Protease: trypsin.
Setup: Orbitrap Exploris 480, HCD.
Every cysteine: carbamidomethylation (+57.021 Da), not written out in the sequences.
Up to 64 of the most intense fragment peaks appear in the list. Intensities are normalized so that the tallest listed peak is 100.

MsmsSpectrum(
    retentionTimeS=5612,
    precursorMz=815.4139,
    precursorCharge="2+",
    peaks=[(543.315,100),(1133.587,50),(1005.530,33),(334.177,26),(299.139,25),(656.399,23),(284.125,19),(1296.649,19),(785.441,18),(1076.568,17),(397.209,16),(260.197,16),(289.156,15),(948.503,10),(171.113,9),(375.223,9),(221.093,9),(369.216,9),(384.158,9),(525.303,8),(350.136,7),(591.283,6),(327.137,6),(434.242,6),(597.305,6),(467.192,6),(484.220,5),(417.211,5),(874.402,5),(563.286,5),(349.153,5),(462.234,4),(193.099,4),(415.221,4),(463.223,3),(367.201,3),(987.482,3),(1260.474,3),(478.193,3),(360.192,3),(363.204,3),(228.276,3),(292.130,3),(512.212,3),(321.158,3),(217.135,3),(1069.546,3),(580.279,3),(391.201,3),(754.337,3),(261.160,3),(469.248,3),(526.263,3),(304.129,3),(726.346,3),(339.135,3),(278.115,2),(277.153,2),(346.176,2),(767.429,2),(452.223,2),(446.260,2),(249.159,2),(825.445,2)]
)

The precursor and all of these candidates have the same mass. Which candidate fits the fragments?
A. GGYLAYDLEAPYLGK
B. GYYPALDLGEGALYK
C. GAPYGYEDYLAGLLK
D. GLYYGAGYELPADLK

Answer: D

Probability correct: 99%
Fragment matches: [(260.197, "y2 +LK"), (375.223, "y3 +D"), (446.260, "y4 +A"), (543.315, "y5 +P"), (656.399, "y6 +L"), (785.441, "y7 +E"), (948.503, "y8 +Y"), (1005.530, "y9 +G"), (1076.568, "y10 +A"), (1133.587, "y11 +G"), (1296.649, "y12 +Y"), (171.113, "b2 +GL"), (334.177, "b3 +Y"), (525.303, "y5-H2O"), (767.429, "y7-H2O"), (193.099, "YG-CO internal"), (221.093, "YG internal"), (249.159, "LY-CO internal"), (277.153, "LY internal"), (284.125, "PAD internal"), (292.130, "YGA internal"), (299.139, "YY-CO internal"), (327.137, "YY internal"), (349.153, "YGAG internal"), (350.136, "GYE internal"), (384.158, "YYG internal"), (397.209, "LPAD internal"), (463.223, "GYEL internal")]